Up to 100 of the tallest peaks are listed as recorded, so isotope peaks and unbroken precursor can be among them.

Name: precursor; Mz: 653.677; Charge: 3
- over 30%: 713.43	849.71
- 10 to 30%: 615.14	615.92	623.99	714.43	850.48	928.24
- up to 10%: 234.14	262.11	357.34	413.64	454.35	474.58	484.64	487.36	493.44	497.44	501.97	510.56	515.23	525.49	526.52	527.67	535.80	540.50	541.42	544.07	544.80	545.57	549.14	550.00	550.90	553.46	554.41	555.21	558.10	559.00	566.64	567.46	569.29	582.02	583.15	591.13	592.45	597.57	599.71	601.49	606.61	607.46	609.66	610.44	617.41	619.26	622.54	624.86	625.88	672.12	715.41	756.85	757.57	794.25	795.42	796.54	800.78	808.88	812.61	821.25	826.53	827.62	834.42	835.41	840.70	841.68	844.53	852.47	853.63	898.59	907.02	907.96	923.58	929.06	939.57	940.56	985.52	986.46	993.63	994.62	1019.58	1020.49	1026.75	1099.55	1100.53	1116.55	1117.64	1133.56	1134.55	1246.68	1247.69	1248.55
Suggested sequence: NFGQYHWSLLPENLIK
Confidence: 99%
Share of listed intensity explained: 58%
Neutral mass: 1958.009 Da
Stretches of unproven order: N1-F2, Y5-L9, P11-E12, N13-I15
Fragment assignments: 849.71 y14(2+), 713.43 y6, 623.99 b10(2+), 714.43 y6+i, 615.14 b10-H2O(2+) or b10-NH3(2+), 567.46 b9(2+), 357.34 y6(2+), 826.53 y7, 234.14 a2, 1133.56 b9, 821.25 y13(2+), 827.62 y7+i, 907.02 b15(2+), 756.85 y12(2+), 262.11 b2, 1134.55 b9+i, 1246.68 b10, 487.36 y4, 1247.69 b10+i

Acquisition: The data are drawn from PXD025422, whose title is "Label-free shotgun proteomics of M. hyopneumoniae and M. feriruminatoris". Species in the dataset: Mesomycoplasma hyopneumoniae 232 and Mycoplasma feriruminatoris. The sample: strain: 232; material: cells; medium: Hayflick medium without glucose with 0.5% sodium pyruvate; time: 48 h growth. Enzyme used for proteolysis: trypsin. The instrument in this experiment was LTQ Orbitrap Velos; ions were fragmented by CID. MS2 resolution: low (0.5 m/z tolerance).